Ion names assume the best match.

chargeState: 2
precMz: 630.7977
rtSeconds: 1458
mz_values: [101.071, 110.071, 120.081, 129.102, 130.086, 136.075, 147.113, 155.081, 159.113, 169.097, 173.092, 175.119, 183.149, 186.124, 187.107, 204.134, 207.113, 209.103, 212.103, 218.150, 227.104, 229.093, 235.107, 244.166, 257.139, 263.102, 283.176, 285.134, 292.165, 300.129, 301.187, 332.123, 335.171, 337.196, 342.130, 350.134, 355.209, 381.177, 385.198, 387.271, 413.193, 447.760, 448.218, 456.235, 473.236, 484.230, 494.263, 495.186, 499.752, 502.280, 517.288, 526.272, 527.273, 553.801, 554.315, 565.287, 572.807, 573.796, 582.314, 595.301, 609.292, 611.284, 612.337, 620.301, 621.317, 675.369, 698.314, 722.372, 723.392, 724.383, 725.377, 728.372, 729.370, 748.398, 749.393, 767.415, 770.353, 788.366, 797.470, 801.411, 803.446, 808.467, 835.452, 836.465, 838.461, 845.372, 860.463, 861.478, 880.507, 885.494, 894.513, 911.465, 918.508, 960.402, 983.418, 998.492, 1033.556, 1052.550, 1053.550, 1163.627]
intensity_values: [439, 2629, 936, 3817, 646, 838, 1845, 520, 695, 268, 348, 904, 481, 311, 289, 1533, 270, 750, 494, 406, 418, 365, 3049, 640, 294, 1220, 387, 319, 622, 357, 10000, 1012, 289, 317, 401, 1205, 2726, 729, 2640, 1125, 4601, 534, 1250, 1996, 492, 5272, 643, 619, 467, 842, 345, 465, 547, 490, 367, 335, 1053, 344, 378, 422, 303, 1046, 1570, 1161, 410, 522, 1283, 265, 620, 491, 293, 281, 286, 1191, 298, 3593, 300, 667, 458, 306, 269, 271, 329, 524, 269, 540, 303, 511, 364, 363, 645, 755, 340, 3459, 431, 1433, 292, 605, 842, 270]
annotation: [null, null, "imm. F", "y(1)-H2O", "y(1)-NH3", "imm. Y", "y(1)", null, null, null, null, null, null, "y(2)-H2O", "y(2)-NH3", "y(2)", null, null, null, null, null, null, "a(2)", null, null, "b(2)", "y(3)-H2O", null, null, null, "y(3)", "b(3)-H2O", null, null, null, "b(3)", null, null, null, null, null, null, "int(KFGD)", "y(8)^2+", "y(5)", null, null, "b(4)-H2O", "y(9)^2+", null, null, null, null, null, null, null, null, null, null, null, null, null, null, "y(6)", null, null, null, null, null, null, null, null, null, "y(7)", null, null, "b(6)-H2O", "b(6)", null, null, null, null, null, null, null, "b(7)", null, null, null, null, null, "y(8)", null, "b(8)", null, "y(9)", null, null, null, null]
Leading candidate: DFSYKFGDPGK (confident)
PTMs: none | Molecular formula: C59H81N13O18 | Theoretical neutral mass: 1259.5823 Da | Intensity explained: 43% | Cleavages seen: 9 of 10 | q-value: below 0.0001 | Protein match: Peptidase M16 domain protein (Amuc_0576, B2UPD6) | Location: 475-485 | Organism: Akkermansia muciniphila | Precursor neutral mass: 1259.581 Da | Residues the ladder does not order: D1-F2

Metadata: The sample derives from Akkermansia muciniphila ATCC BAA-835. Recorded for this sample: strain: MucT (ATCC BAA-835); material: cells; medium: basal medium; treatment: vehicle control; time: 12 h. The proteins were cleaved with trypsin. The measurements used Orbitrap Exploris 480 as the mass spectrometer and HCD for fragmentation.